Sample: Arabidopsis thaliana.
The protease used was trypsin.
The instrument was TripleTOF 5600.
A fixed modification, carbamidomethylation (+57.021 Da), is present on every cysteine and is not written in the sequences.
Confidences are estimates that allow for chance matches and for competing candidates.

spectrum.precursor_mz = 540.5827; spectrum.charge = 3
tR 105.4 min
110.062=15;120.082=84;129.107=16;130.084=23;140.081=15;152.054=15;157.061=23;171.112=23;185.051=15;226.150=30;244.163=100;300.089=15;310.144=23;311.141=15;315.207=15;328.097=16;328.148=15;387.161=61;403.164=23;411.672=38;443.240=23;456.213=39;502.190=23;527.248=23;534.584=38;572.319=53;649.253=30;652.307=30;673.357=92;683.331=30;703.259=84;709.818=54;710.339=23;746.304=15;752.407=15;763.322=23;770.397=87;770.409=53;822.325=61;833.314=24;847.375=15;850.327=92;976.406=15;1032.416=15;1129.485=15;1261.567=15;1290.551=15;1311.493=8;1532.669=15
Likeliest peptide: SNDDRDFPTEQAPK
Estimated confidence: firm
PTMs: none | Chemical formula: C67H102N20O27 | Calculated mass: 1618.7223 Da | Precursor error: +2.4 ppm | Matched intensity: 66% | Backbone bonds with an ion: 9 of 13 | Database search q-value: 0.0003 | Measured neutral mass: 1618.726 Da | Order not shown by the fragments: D4-D6, E10-Q11, P13-K14
Fragment ions: 244.163 = y2 | 673.357 = y6 | 850.327 = b7 | 703.259 = b6 | 120.082 = imm F | 387.161 = internal-DDR | 822.325 = a7 | 709.818 = y12++ | 770.409 = y7 | 572.319 = y5 | 456.213 = internal-PTEQ | 534.584 = precursor-H2O+++ | 226.150 = y2-H2O | 652.307 = y11++ | 833.314 = b7-NH3 | 502.190 = internal-DDRD | 130.084 = y1-NH3 | 527.248 = internal-PTEQA | 315.207 = y3 | 185.051 = b2-NH3 | 300.089 = b3-NH3 | 328.148 = internal-PTE | 752.407 = y7-H2O | 1532.669 = y13